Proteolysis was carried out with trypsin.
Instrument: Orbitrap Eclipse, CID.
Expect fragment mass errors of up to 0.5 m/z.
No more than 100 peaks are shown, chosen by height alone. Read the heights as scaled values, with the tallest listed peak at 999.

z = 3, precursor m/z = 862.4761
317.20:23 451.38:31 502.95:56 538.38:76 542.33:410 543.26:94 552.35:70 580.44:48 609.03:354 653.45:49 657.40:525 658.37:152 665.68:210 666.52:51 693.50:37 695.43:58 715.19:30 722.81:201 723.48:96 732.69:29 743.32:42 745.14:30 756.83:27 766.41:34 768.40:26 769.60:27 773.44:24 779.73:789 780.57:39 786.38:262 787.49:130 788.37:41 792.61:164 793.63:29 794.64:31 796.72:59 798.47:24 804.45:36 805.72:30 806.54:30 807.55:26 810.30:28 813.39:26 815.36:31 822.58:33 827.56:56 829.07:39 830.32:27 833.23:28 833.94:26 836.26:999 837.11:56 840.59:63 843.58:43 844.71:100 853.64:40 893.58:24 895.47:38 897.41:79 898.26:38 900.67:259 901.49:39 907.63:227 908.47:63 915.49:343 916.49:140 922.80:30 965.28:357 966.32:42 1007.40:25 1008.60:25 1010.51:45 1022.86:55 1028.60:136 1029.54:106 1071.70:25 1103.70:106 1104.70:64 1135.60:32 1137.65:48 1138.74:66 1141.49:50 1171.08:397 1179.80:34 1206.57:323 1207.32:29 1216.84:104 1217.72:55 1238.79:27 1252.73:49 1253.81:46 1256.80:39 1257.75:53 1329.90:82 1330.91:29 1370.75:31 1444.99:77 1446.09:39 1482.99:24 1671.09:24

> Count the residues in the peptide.
Residue count: 21.

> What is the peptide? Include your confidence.
[TMTpro]-AGFIVDPVILDLIEEDPQAAR (prob. 0.99)

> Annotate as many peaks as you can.
- 317.20: y(3) +AAR
- 542.33: y(5) +PQ
- 657.40: y(6) +D
- 786.38: y(7) +E
- 915.49: y(8) +E
- 1028.60: y(9) +I
- 1256.80: y(11) +DL
- 1482.99: y(13) +IL
- 580.44: b(3) +[TMTpro]-AGF
- 693.50: b(4) +I
- 792.61: b(5) +V
- 907.63: b(6) +D
- 1103.70: b(8) +PV
- 1216.84: b(9) +I
- 609.03: b(9)++
- 1329.90: b(10) +L
- 665.68: b(10)++
- 1444.99: b(11) +D
- 722.81: b(11)++
- 779.73: b(12)++ +L
- 1671.09: b(13) +I
- 836.26: b(13)++
- 900.67: b(14)++ +E
- 965.28: b(15)++ +E
- 1171.08: b(19)++
- 1206.57: b(20)++ +A
- 768.40: y(7)-H2O
- 1010.51: y(9)-H2O
- 543.26: y(5) 13C
- 658.37: y(6) 13C
- 787.49: y(7) 13C
- 793.63: b(5) 13C
- 908.47: b(6) 13C
- 916.49: y(8) 13C
- 1029.54: y(9) 13C
- 1104.70: b(8) 13C
- 1217.72: b(9) 13C
- 1330.91: b(10) 13C
- 1446.09: b(11) 13C

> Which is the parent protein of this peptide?
3-dehydroquinate synthase (aroB, C3VNF5), residues 194 to 214.

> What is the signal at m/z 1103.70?
m/z 1103.70 is identified as b(8), representing the first 8 residues (AGFIVDPV), charge 1+.

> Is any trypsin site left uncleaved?
No missed sites.